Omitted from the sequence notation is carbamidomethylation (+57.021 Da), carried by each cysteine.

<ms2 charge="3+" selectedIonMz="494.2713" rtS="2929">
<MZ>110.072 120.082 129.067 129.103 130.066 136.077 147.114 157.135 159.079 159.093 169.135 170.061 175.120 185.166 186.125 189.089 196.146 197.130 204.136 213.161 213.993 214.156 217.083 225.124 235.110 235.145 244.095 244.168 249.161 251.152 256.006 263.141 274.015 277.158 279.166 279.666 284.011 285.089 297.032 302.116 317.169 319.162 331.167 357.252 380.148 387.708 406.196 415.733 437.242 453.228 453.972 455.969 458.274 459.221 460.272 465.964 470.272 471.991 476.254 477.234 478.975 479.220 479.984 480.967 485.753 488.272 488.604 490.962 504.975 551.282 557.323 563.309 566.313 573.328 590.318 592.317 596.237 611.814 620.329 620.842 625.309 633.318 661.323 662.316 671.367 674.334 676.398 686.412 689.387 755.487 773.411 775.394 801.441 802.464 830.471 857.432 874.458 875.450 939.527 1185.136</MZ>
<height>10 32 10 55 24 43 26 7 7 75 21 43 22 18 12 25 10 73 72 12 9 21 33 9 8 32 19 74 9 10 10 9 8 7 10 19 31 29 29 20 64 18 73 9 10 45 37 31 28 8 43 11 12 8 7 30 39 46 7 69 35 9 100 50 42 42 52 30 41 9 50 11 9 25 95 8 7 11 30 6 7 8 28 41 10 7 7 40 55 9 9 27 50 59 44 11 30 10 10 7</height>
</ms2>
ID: QINWHLVLASN(+0.98)GK
Match probability: 99%
PTMs: deamidation on N11
Share of listed intensity explained: 40%
Measured neutral mass: 1479.792 Da
Order not fixed by the main ion series: Q1-I2
Ion assignments: H immonium 110.072, y1-H2O+ 129.103, y1+ 147.114, W immonium 159.093, y2-H2O+ 186.125, y2+ 204.136, a2+ 214.156, b2-NH3+ 225.124, y3+ 319.162, b5-H2O++ 331.167, b6-H2O++ 387.708, y4+ 406.196, b7-H2O++ 437.242, y5-H2O+ 459.221, y9++ 470.272, y5+ 477.234, precursor-H2O+++ 488.272, precursor-H2O+++ isotope 488.604, y10++ 563.309, y6+ 590.318, y11-NH3++ 611.814, y11++ 620.329, b5-H2O+ 661.323, b5-NH3+ 662.316, y7+ 689.387, b6-NH3+ 775.394, y8+ 802.464, b7-NH3+ 874.458, y9+ 939.527

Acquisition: Sample source (organism): Homo sapiens. Peptides were produced with trypsin as the protease. These are HCD spectra.